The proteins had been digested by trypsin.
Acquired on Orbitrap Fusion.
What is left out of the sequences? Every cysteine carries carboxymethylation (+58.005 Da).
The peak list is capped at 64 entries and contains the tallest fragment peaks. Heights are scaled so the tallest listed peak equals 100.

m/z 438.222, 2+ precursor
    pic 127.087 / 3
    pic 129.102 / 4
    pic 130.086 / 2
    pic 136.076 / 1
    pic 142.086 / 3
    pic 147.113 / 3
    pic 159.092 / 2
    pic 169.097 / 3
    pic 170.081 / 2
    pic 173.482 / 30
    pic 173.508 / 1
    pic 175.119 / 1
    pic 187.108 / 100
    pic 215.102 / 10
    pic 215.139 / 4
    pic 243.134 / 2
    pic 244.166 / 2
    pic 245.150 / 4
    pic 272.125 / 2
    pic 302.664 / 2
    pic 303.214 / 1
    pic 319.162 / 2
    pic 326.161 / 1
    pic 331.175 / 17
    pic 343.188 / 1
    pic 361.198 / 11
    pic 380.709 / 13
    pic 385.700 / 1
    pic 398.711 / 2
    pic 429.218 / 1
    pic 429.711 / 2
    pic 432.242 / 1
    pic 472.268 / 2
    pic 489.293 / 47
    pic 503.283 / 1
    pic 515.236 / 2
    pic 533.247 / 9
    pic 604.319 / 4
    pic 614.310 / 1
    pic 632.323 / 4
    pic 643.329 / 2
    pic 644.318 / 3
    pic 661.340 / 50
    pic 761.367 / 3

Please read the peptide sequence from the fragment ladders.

The precursor sits at m/z 438.222 with charge 2+, so the neutral mass is 874.429 Da.

The y series goes from the C-terminus, and its starting value is water plus a proton (19.018):
y1 147.113: +128.095 = K
y2 303.214: +156.101 = R
y3 489.293: +186.079 = W
y4 604.319: +115.026 = D
y5 661.340: +57.021 = G
Delta (MH+ - last y): 214.10 = possibly D + V (order not shown)

b series | from N-terminus | start H+ (1.007):
b2 215.102: +214.095 = possibly D + V (order not shown)
b3 272.125: +57.023 = G

These singly charged ions give only part of the sequence: [214.095]GDWRK.

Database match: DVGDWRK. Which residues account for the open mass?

214.095 = DV (calculated 214.095)
The whole peptide comes to 874.430 Da, against 874.429 measured.

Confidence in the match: 0.99
Peak assignments: {"147.113": "y1", "303.214": "y2", "489.293": "y3", "604.319": "y4", "302.664": "y4++", "661.340": "y5", "331.175": "y5++", "380.709": "y6++", "215.102": "b2", "272.125": "b3", "129.102": "y1-H2O", "130.086": "y1-NH3", "472.268": "y3-NH3", "643.329": "y5-H2O", "644.318": "y5-NH3", "187.108": "a2", "429.218": "precursor-H2O++", "429.711": "precursor-NH3++", "343.188": "internal WR", "515.236": "internal GDWR", "159.092": "immonium W"}
Probably mixed in: IEEALGDK/2 at m/z 437.73, with b2 243.134, y3 319.162, y4 432.242, y5 503.283, y6 632.323, y7 761.367